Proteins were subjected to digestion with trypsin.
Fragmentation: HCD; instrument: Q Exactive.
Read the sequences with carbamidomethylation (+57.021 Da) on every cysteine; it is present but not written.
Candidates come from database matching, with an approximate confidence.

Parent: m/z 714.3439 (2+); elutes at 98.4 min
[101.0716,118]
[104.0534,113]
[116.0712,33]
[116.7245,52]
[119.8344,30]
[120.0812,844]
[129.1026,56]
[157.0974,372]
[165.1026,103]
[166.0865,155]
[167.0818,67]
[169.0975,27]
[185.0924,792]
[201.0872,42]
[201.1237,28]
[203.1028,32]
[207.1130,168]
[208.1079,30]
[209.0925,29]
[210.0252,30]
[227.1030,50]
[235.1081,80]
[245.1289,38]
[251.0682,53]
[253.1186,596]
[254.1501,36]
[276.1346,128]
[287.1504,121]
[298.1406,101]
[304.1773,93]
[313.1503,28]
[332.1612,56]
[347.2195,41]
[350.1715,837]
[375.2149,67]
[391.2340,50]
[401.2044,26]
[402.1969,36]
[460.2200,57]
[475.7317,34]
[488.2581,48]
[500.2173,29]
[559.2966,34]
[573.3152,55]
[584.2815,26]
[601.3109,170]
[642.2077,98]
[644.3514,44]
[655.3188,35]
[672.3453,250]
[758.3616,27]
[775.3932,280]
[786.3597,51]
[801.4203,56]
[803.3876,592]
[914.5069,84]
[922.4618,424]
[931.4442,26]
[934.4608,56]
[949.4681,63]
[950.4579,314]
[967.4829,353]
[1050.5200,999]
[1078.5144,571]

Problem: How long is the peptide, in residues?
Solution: It has 12 residues.

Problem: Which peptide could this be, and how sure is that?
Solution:
#1 FRAPEAMFQPSF (firm, 99%)

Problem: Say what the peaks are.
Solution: imm. Q = 101.0716 | imm. M = 104.0534 | imm. F = 120.0812 | int(PS-CO) = 157.0974 | y1 = 166.0865 | int(PS-H2O) = 167.0818 | int(AP) = 169.0975 | int(PS) = 185.0924 | int(EA) = 201.0872 | int(PE-H2O) = 209.0925 | int(PE) = 227.1030 | y2-H2O = 235.1081 | y2 = 253.1186 | int(FQ) = 276.1346 | b2-NH3 = 287.1504 | int(APE) = 298.1406 | b2 = 304.1773 | int(QPS) = 313.1503 | y3-H2O = 332.1612 | a3 = 347.2195 | y3 = 350.1715 | b3 = 375.2149 | b7++ = 402.1969 | y4-H2O = 460.2200 | b8++ = 475.7317 | a5 = 573.3152 | b5-NH3 = 584.2815 | b5 = 601.3109 | a6 = 644.3514 | b6-NH3 = 655.3188 | b6 = 672.3453 | a7 = 775.3932 | b7-NH3 = 786.3597 | b7 = 803.3876 | a8 = 922.4618 | b8 = 950.4579 | a9 = 1050.5200 | b9 = 1078.5144

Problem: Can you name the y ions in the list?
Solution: y1, y2 and y3.